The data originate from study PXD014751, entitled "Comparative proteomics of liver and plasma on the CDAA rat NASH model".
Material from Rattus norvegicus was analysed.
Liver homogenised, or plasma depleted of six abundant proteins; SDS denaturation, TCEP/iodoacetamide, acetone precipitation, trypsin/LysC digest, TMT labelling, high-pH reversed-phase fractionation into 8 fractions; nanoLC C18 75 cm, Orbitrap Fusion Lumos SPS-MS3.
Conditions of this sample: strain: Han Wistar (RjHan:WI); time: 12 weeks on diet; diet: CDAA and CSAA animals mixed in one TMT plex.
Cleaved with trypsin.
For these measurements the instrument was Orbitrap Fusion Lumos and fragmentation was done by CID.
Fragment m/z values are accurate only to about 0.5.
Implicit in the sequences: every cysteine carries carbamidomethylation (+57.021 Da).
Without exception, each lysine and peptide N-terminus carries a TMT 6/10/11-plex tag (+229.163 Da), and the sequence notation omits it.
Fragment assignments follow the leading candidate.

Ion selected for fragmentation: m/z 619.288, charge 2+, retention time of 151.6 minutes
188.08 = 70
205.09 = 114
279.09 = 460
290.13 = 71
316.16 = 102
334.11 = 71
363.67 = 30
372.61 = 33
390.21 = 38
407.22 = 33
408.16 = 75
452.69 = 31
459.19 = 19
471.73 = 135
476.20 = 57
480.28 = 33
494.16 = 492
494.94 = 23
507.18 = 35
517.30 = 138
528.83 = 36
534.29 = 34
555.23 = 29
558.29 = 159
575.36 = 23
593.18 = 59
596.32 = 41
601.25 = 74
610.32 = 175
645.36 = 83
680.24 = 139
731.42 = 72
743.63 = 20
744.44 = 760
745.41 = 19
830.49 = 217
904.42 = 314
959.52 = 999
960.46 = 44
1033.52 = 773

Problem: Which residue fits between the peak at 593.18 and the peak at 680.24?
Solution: The two peaks differ by 87.06; this matches serine (S), residue mass 87.03.

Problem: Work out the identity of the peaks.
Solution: y(1)+ 205.09 | y(2)+ 334.11 | y(3)+ 494.16 | y(4)+ 593.18 | y(5)+ 680.24 | b(3)+ 459.19 | b(4)+ 558.29 | b(5)+ 645.36 | b(6)+ 744.44 | b(7)+ 904.42 | b(8)+ 1033.52 | y(1)-NH3+ 188.08 | y(3)-H2O+ 476.20 | y(4)-H2O+ 575.36 | a(2)+ or y(2)-H2O+ 316.16 | precursor-H2O++ 610.32 | b(6)+ isotope 745.41

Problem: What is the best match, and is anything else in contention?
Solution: GGDVSVCEW
Certainty: confident